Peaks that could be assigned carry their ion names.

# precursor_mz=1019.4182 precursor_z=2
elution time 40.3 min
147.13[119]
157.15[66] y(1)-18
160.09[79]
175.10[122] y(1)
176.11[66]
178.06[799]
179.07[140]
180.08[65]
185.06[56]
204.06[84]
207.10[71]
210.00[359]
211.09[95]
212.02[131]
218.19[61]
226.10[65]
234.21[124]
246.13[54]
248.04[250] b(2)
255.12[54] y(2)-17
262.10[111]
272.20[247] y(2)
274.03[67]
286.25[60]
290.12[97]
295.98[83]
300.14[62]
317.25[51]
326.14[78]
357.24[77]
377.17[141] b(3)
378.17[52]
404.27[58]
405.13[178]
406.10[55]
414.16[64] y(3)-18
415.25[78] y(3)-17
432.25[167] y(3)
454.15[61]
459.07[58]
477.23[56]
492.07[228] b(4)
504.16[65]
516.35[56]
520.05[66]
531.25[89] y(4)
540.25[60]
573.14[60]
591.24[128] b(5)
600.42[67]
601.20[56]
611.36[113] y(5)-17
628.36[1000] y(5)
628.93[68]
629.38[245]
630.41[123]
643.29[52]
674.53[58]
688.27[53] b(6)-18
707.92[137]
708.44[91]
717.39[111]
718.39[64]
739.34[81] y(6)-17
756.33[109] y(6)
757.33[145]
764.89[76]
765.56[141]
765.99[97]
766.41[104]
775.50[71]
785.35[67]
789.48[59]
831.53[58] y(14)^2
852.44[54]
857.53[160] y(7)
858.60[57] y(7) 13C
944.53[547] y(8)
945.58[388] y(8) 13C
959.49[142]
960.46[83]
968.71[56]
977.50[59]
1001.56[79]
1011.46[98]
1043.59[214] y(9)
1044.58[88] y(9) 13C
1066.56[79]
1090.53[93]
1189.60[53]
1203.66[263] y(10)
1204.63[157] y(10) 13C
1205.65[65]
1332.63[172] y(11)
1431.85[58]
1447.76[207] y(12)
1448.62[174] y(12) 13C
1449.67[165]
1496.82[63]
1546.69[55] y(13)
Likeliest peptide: SC(+57.02)EDVDEC(+57.02)VSTQPVC(+57.02)PR
Match confidence: firm, 99%
Modified residues: carbamidomethylation on C2, carbamidomethylation on C8 and carbamidomethylation on C15
Elemental formula: C79H128N24O33S3
Calculated monoisotopic mass: 2036.8238 Da
Precursor error: -0.9 ppm
Bond coverage: 15 of 16
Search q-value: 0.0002
Order not fixed by the main ion series: S1-C2

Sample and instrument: Enzymatic digestion was performed using trypsin. Method used for fragmentation: HCD. Fragment masses are of low resolution, good to about 0.5 m/z.